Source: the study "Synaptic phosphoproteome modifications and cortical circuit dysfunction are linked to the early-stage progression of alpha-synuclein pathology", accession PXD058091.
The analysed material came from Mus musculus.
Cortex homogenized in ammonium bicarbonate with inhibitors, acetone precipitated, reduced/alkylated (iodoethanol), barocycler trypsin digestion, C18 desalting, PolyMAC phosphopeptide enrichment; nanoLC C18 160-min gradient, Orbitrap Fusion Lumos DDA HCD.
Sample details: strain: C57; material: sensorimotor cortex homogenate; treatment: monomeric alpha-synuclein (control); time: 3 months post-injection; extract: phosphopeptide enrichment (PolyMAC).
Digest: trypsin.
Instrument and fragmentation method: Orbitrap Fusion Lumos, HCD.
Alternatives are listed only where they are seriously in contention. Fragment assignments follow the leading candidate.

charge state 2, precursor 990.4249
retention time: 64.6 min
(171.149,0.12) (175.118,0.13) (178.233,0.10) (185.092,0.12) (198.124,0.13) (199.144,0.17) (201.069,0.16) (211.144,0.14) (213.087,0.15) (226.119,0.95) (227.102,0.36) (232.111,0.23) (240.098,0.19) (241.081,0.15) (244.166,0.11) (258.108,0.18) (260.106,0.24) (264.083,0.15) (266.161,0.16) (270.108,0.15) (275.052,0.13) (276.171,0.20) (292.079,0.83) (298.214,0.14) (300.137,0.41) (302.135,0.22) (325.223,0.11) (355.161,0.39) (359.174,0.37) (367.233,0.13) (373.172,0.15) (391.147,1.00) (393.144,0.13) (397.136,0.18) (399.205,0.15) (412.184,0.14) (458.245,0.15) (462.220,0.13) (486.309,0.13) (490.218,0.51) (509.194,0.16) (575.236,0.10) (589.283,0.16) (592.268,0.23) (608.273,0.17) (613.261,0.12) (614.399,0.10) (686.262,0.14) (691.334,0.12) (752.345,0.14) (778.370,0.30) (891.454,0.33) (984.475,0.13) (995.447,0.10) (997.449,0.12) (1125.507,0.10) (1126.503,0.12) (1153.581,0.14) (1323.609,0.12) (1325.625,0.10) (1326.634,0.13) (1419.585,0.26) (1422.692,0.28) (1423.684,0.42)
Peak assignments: y1 175.118, int PGD 270.108, b4 391.147, y5-NH3 575.236, y5 592.268, y6 691.334, y7 778.370, y8 891.454, y10 1153.581, y12 1325.625, y12 isotope 1326.634, y13 1422.692, y13 isotope 1423.684
Top hit: DSSTS[Phospho]PGDYVLSVSENSR
Probability correct: 80%
Lower-ranked matches: DSST[Phospho]SPGDYVLSVSENSR 5%; anything else 15%
Localization is not certain.
Neutral mass: 1978.835 Da